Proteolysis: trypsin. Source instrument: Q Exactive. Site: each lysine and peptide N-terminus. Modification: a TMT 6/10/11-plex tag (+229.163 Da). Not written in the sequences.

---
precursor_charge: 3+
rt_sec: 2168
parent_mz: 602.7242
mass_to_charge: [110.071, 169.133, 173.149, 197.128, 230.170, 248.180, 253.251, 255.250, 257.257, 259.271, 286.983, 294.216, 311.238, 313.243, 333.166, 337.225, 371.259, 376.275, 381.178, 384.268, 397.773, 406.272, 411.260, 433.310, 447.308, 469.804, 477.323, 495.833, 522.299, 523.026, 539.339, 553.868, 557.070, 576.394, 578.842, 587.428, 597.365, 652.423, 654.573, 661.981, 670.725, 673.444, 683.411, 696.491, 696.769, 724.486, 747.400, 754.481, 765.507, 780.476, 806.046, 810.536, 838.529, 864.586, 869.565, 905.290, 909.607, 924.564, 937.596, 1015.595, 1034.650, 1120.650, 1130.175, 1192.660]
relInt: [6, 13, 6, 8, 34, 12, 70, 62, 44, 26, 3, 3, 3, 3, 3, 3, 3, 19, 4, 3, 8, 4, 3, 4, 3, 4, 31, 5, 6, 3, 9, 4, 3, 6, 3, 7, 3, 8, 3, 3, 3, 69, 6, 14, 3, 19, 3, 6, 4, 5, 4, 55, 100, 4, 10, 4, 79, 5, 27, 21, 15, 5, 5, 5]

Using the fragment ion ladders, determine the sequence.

The precursor appears at m/z 602.7242 with charge 3+; its neutral mass is 1805.151 Da.

y series, C-terminal residue first, counted from water plus a proton (19.018):
y1 376.275: +357.257 = K(+229.16)
y2 477.323: +101.048 = T
y3 576.394: +99.071 = V
y4 673.444: +97.050 = P
y6 869.565: +196.121 = tentatively P + V, order unknown
Remaining mass between the last y ion and MH+: 936.59 = a stretch of undetermined residues

b ions: N-terminus first, starting mass one proton (1.007):
b1 587.428: +586.421 = K(+229.16) with the terminal +229.16
b2 724.486: +137.058 = H
b3 838.529: +114.043 = N
b4 937.596: +99.067 = V
b5 1034.650: +97.054 = P

Between the cleavages of b 1034.650 and y 673.444, by the precursor mass: 99.07 = V

With a calculated mass of 1805.150 Da, KHNVPVPVTK is the matched peptide.

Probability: 99%
Peaks accounted for: 838.529 b3 | 909.607 a4 | 673.444 y4 | 810.536 a3 | 230.170 intact tag | 477.323 y2 | 937.596 b4 | 724.486 b2 | 376.275 y1 | 1034.650 b5 | 696.491 a2 | 169.133 internal VP-CO | 869.565 y6 | 197.128 internal VP | 587.428 b1 | 576.394 y3 | 110.071 Imm-H | 294.216 b1(2+) | 337.225 y4(2+)